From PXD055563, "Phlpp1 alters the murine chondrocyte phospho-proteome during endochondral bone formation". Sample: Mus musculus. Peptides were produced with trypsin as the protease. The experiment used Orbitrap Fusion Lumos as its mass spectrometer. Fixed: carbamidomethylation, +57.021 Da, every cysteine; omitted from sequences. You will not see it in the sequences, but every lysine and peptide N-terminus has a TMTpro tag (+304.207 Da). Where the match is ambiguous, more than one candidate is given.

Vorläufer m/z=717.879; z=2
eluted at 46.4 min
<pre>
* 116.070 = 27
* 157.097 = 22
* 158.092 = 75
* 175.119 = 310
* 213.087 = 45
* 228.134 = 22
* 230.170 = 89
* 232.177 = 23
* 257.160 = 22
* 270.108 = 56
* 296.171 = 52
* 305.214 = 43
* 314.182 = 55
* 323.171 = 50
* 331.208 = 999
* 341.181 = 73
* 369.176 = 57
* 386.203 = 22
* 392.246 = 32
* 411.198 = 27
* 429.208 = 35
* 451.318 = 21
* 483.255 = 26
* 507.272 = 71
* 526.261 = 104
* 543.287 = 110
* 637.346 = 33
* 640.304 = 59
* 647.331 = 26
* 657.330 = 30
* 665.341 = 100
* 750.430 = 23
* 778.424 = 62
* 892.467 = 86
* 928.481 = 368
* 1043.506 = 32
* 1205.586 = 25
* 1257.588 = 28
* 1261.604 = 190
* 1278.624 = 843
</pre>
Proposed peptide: SDGTLNPN(+0.98)GVR (prob. 99%)
Mods: deamidation on N8; Calculated monoisotopic mass: 1433.7435 Da; Backbone bonds with an ion: 7 of 10; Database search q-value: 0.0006; Taxon: Mus musculus; Observed mass: 1433.743 Da; Residues the ladder does not order: G3-T4, P7-N8, G9-V10
Assigned peaks: 157.10 int(GV), 158.09 y1-NH3, 175.12 y1, 213.09 int(PN(+0.98)), 228.13 int(LN), 257.16 y2-NH3, 270.11 int(PN(+0.98)G), 305.21 cleaved tag, 314.18 y3-NH3, 331.21 y3, 369.18 int(PN(+0.98)GV), 386.20 int(GTLN), 392.25 b1, 429.21 y4-NH3, 507.27 b2, 526.26 y5-NH3, 543.29 y5, 637.35 a4, 640.30 y6-NH3, 647.33 b4-H2O, 657.33 y6, 665.34 b4, 750.43 a5, 778.42 b5, 892.47 b6, 928.48 y9, 1043.51 y10